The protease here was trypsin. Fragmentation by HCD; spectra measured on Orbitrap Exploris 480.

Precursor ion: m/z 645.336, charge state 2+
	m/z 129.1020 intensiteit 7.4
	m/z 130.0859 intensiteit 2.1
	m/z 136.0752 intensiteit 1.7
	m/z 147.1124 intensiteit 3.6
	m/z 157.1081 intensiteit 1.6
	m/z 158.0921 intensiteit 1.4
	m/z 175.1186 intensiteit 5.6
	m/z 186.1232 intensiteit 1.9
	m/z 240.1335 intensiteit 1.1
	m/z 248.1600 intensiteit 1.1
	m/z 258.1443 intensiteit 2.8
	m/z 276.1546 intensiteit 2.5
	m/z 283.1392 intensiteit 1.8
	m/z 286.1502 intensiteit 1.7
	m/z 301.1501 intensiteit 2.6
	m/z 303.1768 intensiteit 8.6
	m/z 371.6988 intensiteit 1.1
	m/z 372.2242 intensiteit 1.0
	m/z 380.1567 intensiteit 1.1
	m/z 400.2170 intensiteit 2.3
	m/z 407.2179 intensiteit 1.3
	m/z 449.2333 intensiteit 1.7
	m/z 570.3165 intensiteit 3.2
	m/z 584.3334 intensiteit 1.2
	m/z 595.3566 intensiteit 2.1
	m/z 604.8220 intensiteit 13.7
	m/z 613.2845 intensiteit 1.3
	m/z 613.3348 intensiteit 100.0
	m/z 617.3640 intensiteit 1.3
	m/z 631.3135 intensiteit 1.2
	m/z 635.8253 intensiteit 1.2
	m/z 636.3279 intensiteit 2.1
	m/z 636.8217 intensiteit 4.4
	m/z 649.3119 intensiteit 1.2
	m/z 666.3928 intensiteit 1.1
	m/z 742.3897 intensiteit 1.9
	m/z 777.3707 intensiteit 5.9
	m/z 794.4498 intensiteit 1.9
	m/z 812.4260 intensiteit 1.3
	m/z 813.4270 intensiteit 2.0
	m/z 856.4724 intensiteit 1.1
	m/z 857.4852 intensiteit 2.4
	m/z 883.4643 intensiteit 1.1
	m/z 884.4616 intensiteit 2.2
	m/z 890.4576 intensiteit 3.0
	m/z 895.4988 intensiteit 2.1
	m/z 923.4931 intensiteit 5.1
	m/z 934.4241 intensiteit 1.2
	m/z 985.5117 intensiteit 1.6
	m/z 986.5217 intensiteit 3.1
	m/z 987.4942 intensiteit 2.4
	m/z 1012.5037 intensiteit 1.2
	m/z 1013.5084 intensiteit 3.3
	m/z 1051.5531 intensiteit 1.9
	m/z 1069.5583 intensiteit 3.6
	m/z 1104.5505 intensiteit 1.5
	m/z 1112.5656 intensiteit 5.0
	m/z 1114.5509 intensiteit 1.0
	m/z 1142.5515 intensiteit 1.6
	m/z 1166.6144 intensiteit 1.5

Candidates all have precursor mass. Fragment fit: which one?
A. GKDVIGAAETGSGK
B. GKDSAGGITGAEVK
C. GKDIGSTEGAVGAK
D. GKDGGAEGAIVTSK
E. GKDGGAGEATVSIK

Option A. Matches (b and y ions) = 10 for A, 4 for B, 4 for C, 4 for D and 4 for E.

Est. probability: 99%
Peak labels: [(147.1124, "y1"), (449.2333, "y5"), (649.3119, "y7"), (777.3707, "y9"), (890.4576, "y10"), (1104.5505, "y12"), (186.1232, "b2"), (301.1501, "b3"), (400.2170, "b4"), (570.3165, "b6"), (129.1020, "y1-H2O"), (130.0859, "y1-NH3"), (283.1392, "b3-H2O"), (372.2242, "a4"), (636.3279, "p-H2O++"), (636.8217, "p-NH3++")]